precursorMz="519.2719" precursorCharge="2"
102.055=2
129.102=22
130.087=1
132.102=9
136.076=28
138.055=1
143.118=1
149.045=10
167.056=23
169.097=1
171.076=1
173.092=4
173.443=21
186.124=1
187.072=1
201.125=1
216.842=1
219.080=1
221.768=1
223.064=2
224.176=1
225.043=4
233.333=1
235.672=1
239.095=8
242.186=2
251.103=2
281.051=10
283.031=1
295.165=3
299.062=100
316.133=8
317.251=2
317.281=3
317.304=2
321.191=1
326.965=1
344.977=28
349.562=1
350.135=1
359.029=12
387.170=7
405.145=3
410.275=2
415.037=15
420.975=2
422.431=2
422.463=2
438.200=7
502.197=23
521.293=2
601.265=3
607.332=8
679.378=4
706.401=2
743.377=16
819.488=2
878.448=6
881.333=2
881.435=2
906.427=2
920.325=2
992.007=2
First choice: KLPAM(ox)ADYI, probability 90%
Modifications: oxidation on M5 | Calculated mass: 1036.5263 Da | Precursor error: +2.8 ppm | Matched intensity: 15% | From protein: AT-rich interactive domain-containing protein 5B (ARID5B, Q14865) | Location: 615-623
Peaks accounted for: y1+ 132.102, imm(Y) 136.076, b2-H2O+ 224.176, b2+ 242.186, y2+ 295.165, b4+ 410.275, b7-CH4SO+ 679.378, b7+ 743.377

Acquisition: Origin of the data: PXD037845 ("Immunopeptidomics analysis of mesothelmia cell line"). The sample was taken from Homo sapiens. The workflow contained no protease digestion step. The data come from Orbitrap Fusion.